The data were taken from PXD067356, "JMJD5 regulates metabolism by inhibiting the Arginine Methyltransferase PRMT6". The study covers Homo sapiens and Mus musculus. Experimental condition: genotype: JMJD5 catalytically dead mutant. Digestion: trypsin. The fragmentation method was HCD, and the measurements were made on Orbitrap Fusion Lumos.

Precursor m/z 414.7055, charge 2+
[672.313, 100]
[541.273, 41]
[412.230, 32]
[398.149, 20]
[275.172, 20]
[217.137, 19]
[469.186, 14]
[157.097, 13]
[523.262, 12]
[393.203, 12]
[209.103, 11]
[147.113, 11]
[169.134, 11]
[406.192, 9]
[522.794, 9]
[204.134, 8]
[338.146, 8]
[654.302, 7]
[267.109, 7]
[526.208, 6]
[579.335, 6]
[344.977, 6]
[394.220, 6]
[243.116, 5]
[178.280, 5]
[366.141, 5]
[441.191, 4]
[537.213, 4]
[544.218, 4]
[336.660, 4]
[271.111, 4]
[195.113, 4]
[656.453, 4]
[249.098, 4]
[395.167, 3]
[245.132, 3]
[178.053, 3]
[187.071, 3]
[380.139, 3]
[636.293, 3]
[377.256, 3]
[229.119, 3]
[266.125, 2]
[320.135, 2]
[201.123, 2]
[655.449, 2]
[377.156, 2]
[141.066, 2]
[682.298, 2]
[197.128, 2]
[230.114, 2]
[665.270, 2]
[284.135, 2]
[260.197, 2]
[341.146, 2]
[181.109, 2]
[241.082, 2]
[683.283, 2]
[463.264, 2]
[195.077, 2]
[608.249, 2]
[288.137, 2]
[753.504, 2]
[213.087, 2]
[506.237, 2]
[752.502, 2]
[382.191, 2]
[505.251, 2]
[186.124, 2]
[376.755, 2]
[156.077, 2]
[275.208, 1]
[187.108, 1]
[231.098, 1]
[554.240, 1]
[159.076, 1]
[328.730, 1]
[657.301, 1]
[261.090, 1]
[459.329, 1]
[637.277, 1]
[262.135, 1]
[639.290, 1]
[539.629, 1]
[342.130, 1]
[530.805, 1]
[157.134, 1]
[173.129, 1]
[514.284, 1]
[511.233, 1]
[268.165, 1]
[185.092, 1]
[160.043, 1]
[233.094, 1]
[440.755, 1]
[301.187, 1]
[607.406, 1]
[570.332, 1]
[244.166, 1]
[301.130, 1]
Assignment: (carb)-IMEHAGK, high, 85%
Share of listed intensity explained: 64%
Fragment assignments: 672.313 y6, 541.273 y5, 412.230 y4, 398.149 int(MEH), 275.172 y3, 469.186 int(MEHA), 157.097 b1, 523.262 y5-18, 209.103 int(HA), 147.113 y1, 406.192 prec-17^2, 204.134 y2, 338.146 int(EHA), 654.302 y6-18, 267.109 int(EH), 394.220 y4-18, 336.660 y6^2, 249.098 int(EH-18), 395.167 int(EHAG), 380.139 int(MEH-18), 266.125 int(HAG), 320.135 int(EHA-18), 682.298 b6, 181.109 int(HA-28), 288.137 b2, 186.124 y2-18, 187.108 y2-17, 554.240 b4, 261.090 int(ME), 262.135 y5-18^2, 233.094 int(ME-28)